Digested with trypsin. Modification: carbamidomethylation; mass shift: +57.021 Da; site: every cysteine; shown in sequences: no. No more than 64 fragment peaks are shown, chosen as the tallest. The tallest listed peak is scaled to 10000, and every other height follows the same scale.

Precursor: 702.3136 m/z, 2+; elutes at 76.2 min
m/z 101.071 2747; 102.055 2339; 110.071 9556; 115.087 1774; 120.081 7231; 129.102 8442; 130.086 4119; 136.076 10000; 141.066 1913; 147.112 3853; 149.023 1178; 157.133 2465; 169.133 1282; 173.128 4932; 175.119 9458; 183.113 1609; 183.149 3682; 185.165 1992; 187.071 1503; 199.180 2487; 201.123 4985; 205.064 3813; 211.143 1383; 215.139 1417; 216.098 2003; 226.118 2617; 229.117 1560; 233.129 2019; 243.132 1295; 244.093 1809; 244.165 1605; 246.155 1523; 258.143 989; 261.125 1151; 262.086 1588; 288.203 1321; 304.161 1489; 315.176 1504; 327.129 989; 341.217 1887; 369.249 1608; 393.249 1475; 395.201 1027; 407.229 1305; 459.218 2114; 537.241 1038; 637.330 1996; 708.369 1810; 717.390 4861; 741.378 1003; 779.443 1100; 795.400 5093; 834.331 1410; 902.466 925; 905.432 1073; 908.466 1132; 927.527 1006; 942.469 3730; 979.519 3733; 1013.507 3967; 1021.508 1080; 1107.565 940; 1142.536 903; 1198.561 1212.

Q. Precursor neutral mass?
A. Taking the proton mass 1.00728 off the m/z and then multiplying by 2 gives 1402.613 Da.

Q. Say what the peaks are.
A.
175.119 y1 +R
304.161 y2 +E
637.330 y5 +GYL
708.369 y6 +A
795.400 y7 +S
942.469 y8 +F
1013.507 y9 +A
205.064 b2 +M(ox)G
262.086 b3 +G
141.066 b2-CH4SO
327.129 b4-CH4SO
216.098 int SAG
244.093 int GGE
102.055 Imm-E
120.081 Imm-F
136.076 Imm-Y

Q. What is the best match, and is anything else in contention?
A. M(ox)GGEAFSAGYLER
Confidence: 99%

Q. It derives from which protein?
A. Putative atlastin (G4VPP5), residues 386 to 398.